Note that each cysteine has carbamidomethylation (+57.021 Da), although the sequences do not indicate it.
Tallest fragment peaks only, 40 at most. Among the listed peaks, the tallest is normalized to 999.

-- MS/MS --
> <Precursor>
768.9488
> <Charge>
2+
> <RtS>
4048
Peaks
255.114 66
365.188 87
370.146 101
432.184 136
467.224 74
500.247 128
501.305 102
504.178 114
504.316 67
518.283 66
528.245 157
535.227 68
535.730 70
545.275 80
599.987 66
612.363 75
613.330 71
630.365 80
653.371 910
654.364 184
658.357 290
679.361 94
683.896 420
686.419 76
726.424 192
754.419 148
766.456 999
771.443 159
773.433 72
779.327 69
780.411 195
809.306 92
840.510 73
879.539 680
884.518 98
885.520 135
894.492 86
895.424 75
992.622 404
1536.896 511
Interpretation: LGPNYLLLPVNAPR (0.90)
Calculated mass: 1535.8824 Da; Mass error: +0.4 ppm; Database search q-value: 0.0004; Neutral mass: 1535.883 Da; Residues the ladder does not order: L1-G2, P3-Y5, P9-R14
Interpreted peaks: y6 (653.371); y7 (766.456); y8 (879.539); y9 (992.622); y12^2+ (683.896); b5 (545.275); b6 (658.357); b7 (771.443); b8 (884.518); b5-NH3 (528.245); b7-NH3 (754.419); precursor (1536.896); GPNY internal (432.184)

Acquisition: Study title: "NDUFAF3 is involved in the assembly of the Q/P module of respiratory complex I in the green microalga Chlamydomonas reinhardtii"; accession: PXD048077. Origin (species): Chlamydomonas reinhardtii. The protein sample was treated with trypsin for digestion. Recorded on Q Exactive.